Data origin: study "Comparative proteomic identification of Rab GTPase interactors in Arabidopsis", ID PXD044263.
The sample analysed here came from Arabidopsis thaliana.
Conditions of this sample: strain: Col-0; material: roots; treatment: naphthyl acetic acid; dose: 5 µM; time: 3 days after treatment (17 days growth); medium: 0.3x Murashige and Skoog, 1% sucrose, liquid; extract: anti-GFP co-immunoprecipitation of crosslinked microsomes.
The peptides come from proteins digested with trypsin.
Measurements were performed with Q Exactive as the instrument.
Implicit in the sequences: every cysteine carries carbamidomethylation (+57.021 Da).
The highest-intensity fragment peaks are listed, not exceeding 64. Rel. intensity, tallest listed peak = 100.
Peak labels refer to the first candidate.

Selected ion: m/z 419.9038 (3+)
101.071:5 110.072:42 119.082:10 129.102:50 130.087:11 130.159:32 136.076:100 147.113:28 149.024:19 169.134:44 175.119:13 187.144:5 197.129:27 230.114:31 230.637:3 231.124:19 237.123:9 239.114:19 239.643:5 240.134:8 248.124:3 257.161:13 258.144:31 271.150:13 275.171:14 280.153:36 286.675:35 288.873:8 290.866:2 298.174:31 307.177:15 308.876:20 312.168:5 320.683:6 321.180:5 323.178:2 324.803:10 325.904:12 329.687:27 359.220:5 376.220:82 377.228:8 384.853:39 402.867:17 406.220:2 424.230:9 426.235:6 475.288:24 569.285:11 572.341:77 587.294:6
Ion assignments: y1 +K at 147.113, y2 +Q at 275.171, y3 +T at 376.220, y4 +V at 475.288, y5 +P at 572.341, y5^2+ at 286.675, b4 at 424.230, b5 +Y at 587.294, y1-H2O at 129.102, y1-NH3 at 130.087, y2-H2O at 257.161, y2-NH3 at 258.144, b4-H2O at 406.220, b5-H2O at 569.285, VP-CO internal at 169.134, VP internal at 197.129, TQ internal at 230.114, HT internal at 239.114, PVTQ internal at 426.235, Q immonium at 101.071, H immonium at 110.072, Y immonium at 136.076
Best candidate: GKHTYVPVTQK (confidence 0.99)
Mods: none
Chemical formula: C57H92N16O16
Error: +1.5 ppm
Matched intensity: 63%
Observed mass: 1256.690 Da
Stretches of unproven order: G1-T4